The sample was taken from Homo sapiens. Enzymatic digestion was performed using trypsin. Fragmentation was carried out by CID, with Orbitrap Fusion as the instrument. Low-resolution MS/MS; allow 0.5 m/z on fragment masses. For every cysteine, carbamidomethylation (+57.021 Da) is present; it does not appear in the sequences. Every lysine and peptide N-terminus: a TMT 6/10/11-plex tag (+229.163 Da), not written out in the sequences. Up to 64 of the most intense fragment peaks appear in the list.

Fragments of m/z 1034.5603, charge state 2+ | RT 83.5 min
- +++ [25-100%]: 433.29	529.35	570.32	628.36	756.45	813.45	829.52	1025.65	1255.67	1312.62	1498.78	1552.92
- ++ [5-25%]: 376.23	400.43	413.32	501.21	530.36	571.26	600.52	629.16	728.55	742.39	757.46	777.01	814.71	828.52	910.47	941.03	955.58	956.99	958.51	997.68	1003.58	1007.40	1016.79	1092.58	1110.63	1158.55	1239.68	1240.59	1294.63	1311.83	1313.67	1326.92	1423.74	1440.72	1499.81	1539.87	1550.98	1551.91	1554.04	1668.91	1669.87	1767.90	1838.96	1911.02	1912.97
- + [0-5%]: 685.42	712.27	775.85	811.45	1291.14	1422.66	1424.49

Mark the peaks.
376.23 = y1 | 433.29 = y2 | 570.32 = y3 | 685.42 = y4 | 742.39 = y5 | 829.52 = y6 | 958.51 = y7 | 1158.55 = y9 | 1255.67 = y10 | 1312.62 = y11 | 1440.72 = y12 | 1539.87 = y13 | 1668.91 = y14 | 1767.90 = y15 | 400.43 = b2 | 529.35 = b3 | 628.36 = b4 | 756.45 = b5 | 813.45 = b6 | 910.47 = b7 | 997.68 = b8 | 1110.63 = b9 | 1239.68 = b10 | 1498.78 = b13 | 811.45 = y6-H2O | 1294.63 = y11-H2O | 1422.66 = y12-H2O | 1423.74 = y12-NH3 | 1092.58 = b9-H2O | 501.21 = a3 | 600.52 = a4 | 728.55 = a5 | 1025.65 = precursor-H2O++ | 530.36 = b3 iso1 | 571.26 = y3 iso1 | 629.16 = b4 iso1 | 757.46 = b5 iso1 | 1240.59 = b10 iso1 | 1313.67 = y11 iso1 | 1499.81 = b13 iso1 | 1669.87 = y14 iso1

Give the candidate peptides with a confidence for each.
AVEVQGPSLESGDHGK, probability 99%